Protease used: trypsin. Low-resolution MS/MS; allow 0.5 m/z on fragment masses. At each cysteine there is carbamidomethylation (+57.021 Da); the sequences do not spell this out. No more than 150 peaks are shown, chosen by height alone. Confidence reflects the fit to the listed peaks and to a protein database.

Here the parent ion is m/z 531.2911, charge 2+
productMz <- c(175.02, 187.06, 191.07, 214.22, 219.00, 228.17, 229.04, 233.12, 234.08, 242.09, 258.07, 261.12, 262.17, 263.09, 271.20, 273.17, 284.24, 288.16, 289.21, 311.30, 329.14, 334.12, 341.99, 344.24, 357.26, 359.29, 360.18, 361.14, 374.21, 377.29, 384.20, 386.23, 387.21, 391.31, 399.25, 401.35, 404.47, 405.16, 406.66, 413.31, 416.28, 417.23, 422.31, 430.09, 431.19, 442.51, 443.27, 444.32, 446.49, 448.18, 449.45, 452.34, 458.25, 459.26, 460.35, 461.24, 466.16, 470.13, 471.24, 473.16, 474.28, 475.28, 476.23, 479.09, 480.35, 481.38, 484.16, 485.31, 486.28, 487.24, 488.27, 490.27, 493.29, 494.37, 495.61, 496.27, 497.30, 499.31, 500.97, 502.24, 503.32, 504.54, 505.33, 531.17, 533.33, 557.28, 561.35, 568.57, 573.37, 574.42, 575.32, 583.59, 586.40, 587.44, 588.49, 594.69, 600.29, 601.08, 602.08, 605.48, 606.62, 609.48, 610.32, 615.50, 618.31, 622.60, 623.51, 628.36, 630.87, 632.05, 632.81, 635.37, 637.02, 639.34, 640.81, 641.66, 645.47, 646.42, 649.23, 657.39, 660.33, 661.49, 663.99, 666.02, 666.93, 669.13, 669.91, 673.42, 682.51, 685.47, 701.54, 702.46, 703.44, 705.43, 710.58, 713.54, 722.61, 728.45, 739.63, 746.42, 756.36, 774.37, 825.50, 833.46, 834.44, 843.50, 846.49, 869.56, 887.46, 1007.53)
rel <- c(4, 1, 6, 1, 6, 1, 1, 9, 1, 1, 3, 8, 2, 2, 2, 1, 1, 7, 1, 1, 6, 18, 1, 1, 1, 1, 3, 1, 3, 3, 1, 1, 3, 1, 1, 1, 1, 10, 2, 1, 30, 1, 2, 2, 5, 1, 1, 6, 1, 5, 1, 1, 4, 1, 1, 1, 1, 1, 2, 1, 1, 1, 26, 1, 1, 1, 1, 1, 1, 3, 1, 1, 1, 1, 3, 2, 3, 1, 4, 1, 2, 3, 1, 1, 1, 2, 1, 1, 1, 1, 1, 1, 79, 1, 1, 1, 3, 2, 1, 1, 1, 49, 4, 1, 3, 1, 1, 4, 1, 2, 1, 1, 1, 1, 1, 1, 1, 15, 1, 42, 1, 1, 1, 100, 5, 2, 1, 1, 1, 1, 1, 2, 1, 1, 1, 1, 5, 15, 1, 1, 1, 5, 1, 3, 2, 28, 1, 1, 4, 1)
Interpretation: AFDAAGLQIR [very high]
Mods: none | Formula: C47H76N14O14 | Calculated mass: 1060.5665 Da | Precursor mass error: +1.0 ppm | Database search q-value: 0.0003 | Measured neutral mass: 1060.568 Da
Annotation:
- 175.02: y1
- 191.07: a2
- 219.00: b2
- 288.16: y2
- 334.12: b3
- 377.29: a4
- 387.21: b4-H2O
- 405.16: b4
- 416.28: y3
- 417.23: y3 13C
- 448.18: a5
- 458.25: b5-H2O
- 459.26: b5-H2O 13C
- 476.23: b5
- 586.40: y5
- 587.44: y5 13C
- 618.31: a7
- 628.36: b7-H2O
- 646.42: b7
- 657.39: y6
- 728.45: y7
- 774.37: b8
- 843.50: y8
- 887.46: b9